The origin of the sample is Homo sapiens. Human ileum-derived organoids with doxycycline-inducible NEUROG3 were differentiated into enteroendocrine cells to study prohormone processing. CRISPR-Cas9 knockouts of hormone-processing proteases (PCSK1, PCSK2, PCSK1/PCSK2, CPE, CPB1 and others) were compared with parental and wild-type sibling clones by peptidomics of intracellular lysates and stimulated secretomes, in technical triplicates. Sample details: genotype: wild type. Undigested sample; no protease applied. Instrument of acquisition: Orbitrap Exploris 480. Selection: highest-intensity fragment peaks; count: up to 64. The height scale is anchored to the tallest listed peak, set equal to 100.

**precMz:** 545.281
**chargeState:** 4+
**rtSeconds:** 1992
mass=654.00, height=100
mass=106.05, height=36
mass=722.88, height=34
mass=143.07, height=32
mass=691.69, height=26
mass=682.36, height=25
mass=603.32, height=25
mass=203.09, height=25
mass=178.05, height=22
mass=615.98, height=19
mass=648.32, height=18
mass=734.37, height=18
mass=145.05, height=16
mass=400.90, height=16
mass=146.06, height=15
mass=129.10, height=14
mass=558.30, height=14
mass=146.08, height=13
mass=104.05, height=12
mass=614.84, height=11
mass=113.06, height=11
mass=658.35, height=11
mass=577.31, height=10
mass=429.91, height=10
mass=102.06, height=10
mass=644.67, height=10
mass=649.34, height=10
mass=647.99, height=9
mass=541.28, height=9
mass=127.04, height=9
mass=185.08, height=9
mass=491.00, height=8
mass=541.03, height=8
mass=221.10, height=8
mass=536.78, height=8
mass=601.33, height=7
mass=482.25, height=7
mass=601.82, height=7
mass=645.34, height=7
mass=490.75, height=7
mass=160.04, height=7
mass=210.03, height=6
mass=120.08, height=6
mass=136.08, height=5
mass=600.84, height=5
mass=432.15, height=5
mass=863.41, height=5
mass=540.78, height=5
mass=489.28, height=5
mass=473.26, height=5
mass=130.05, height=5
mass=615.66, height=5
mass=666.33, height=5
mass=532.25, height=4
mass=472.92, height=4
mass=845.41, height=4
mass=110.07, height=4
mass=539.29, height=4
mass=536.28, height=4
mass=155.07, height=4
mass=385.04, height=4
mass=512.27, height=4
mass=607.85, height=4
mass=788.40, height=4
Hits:
1. DDLRRTKTEISEMNRNIS - 99%
Modifications: none; Monoisotopic mass: 2177.0859 Da; Share of listed intensity explained: 48%; Protein match: Keratin, type II cytoskeletal 8 (KRT8, P05787); Location: 298-315
Fragment assignments: 106.05 y1 +S, 489.28 y4 +RNI, 603.32 y5 +N, 734.37 y6 +M, 863.41 y7 +E, 558.30 b9^2, 614.84 b10^2 +I, 658.35 b11^2 +S, 722.88 b12^2 +E, 482.25 b12^3, 788.40 b13^2 +M, 845.41 b14^2 +N, 615.98 b15^3 +R, 654.00 b16^3 +N, 691.69 b17^3 +I, 649.34 b11-H2O^2, 540.78 precursor-H2O^4, 541.03 precursor-NH3^4, 102.06 imm(E), 104.05 imm(M), 541.28 precursor-NH3^4 M+1